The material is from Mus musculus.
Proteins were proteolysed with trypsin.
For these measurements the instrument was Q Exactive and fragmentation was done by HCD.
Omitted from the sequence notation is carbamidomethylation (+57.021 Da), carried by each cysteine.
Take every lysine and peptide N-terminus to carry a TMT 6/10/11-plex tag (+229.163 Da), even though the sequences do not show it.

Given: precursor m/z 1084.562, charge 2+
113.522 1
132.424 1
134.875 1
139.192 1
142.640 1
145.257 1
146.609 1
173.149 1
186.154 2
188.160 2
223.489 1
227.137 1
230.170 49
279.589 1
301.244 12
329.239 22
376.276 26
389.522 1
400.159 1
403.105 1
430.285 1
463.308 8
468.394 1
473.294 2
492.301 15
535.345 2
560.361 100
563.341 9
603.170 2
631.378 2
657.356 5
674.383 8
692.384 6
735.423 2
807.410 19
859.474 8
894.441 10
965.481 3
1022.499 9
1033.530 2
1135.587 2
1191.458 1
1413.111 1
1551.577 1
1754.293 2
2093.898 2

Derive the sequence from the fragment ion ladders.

At charge 2+, a precursor m/z of 1084.562 gives a neutral mass of 2167.109 Da.

y series, C-terminal end first, starting from the mass of water plus a proton (19.018):
y1 376.276: +357.258 = K(+229.16)
y2 463.308: +87.032 = S
y3 560.361: +97.053 = P
y 859.474: +299.113 = a gap that this step does not resolve
y 1033.530: +174.056 = possibly S + S
End of the y ladder to MH+: 1134.59 = a gap that this step does not resolve

b ions read from the N-terminal end; the starting point is a proton (1.007):
b1 329.239: +328.232 = V with the terminal +229.16
b2 492.301: +163.062 = Y
b3 563.341: +71.040 = A
b4 692.384: +129.043 = E
b5 807.410: +115.026 = possibly D
b6 894.441: +87.031 = S
b7 965.481: +71.040 = A
b8 1022.499: +57.018 = G
b9 1135.587: +113.088 = L/I

Result: VYAE[115.026 Da]SAGL[174.056 Da][299.113 Da]PSK, incomplete where a mass is shown. L is written for L/I.

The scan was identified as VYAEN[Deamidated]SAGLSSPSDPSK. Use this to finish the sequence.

115.026 Da is N[Deamidated], whose residues add up to 115.027.
174.056 Da is SS, whose residues add up to 174.064.
299.113 Da is PSD, whose residues add up to 299.112.
The whole peptide comes to 2167.105 Da, against 2167.109 measured.

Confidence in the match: almost certain
Peak assignments:
m/z 376.276: y1
m/z 463.308: y2
m/z 560.361: y3
m/z 859.474: y6
m/z 1033.530: y8
m/z 329.239: b1
m/z 492.301: b2
m/z 563.341: b3
m/z 692.384: b4
m/z 807.410: b5
m/z 894.441: b6
m/z 965.481: b7
m/z 1022.499: b8
m/z 1135.587: b9
m/z 301.244: a1
m/z 535.345: a3
m/z 230.170: cleaved tag